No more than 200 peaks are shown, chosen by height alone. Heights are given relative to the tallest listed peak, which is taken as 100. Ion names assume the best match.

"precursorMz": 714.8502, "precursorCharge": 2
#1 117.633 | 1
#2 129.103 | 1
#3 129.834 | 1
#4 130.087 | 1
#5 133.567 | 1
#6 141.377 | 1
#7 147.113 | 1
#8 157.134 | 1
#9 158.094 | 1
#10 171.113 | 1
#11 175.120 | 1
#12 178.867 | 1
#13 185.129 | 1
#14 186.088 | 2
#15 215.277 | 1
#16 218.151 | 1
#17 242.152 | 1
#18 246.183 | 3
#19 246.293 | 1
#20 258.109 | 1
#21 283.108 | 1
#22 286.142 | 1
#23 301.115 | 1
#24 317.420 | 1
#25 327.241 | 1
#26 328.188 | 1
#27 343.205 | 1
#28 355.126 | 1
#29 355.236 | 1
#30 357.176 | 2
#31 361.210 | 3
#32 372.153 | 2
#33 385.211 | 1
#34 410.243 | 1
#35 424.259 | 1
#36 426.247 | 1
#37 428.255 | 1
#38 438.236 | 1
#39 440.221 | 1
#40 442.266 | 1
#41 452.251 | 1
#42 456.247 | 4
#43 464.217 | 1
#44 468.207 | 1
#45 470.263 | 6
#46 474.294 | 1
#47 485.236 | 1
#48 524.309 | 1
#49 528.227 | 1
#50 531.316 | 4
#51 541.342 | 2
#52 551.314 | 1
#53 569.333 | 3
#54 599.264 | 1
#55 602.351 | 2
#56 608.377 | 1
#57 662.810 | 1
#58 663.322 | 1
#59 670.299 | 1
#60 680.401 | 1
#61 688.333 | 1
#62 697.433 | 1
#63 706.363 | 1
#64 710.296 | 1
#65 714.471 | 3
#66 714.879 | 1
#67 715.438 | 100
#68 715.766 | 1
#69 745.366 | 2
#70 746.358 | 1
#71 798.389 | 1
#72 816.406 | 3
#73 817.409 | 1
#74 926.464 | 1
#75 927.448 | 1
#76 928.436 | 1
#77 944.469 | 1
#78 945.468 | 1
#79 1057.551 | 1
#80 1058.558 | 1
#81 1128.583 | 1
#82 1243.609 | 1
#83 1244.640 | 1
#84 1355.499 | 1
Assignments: y1 = 147.113, y2 = 218.151, y4 = 426.247, y7 = 745.366, y8 = 816.406, y9 = 944.469, y10 = 1057.551, y11 = 1128.583, y12 = 1243.609, b2 = 186.088, b3 = 301.115, b4 = 372.153, b5 = 485.236, y1-H2O = 129.103, y1-NH3 = 130.087, y8-H2O = 798.389, y9-NH3²⁺ = 464.217, b3-H2O = 283.108, b4-NH3 = 355.126, b5-NH3 = 468.207, a2 = 158.094, int(ADA) = 258.109, y8 M+1 = 817.409, y9 M+1 = 945.468, y10 M+1 = 1058.558
Possible peptides:
- NADALQAGFDHAAK (almost certain)
Elemental formula: C61H93N19O21
Calculated mass: 1427.6793 Da
Precursor error: +4.6 ppm
Intensity explained: 11%
Protein: Pyruvate ferredoxin/flavodoxin oxidoreductase family protein (DVU_3347, Q725S7)
Location: 168-181
Species: Nitratidesulfovibrio vulgaris
Neutral mass: 1427.686 Da
Order not fixed by the main ion series: N1-A2, G8-D10, H11-A12

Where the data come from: Species in the dataset: Nitratidesulfovibrio vulgaris str. Hildenborough and Methanococcus maripaludis S2. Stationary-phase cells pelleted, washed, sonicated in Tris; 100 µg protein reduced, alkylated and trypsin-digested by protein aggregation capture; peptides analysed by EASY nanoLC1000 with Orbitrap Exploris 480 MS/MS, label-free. The digestion used trypsin. Setup: Orbitrap Exploris 480, HCD.